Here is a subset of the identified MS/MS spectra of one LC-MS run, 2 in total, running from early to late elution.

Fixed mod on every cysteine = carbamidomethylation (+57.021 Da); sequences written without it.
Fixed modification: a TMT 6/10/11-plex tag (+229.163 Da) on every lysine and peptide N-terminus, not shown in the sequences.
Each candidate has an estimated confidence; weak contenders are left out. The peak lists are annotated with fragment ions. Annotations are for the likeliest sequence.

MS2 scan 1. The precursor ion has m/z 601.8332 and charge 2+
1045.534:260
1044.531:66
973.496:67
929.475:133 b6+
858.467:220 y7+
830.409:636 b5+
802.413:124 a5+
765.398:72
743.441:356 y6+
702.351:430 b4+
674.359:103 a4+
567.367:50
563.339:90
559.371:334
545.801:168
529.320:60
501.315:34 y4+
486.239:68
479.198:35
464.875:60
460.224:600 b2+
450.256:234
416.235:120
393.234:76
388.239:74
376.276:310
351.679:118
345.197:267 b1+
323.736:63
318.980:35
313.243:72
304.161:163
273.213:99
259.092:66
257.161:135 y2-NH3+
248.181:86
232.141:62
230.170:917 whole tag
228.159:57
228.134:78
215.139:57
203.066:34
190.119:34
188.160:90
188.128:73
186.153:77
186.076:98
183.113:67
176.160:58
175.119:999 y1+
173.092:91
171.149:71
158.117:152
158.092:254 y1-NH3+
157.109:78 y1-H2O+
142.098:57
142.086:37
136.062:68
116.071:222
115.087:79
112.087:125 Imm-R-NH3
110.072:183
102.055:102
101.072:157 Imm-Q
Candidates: {"DDE[Methyl]VQVVR": 0.85, "something unlisted": 0.15}
Molecular formula: C48[13C]4H88N13[15N]O18 | Explained intensity: 54% | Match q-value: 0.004

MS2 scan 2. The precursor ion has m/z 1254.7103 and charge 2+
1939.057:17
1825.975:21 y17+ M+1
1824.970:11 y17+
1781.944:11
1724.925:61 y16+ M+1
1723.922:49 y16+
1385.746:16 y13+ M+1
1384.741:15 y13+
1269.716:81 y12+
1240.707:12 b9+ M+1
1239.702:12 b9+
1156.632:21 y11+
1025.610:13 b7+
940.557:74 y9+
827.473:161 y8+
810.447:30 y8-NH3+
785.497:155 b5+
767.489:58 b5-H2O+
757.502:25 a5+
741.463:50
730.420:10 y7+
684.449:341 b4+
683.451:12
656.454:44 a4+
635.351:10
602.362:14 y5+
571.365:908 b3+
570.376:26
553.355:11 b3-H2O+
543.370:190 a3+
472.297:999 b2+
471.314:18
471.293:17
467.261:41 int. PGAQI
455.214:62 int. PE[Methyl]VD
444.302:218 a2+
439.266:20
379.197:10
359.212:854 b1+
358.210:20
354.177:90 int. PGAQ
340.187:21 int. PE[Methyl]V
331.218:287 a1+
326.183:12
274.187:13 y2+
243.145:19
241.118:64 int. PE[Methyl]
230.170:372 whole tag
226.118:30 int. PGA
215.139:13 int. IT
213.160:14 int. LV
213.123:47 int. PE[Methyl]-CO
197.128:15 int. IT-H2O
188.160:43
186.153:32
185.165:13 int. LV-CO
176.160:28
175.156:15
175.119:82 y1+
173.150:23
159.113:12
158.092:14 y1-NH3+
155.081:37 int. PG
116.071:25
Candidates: {"ELVITPE[Methyl]VDLSEIPGAQISVR": 0.90}
Molecular formula: C109[13C]4H191N26[15N]O36 | Explained intensity: 93% | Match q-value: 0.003 | Taxon: Mus musculus

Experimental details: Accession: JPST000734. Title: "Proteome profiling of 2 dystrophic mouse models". The material is from Mus musculus. The sample: strain: C57BL/6 background; material: tibialis anterior muscle; health: mixed: healthy and Duchenne muscular dystrophy models; time: 80 weeks of age; multiplexed genotypes: wild type, mdx, mdx52 (3 mice each); fraction: IEF fraction 20. The protease used was trypsin. Precursors were fragmented using HCD; instrument: Q Exactive.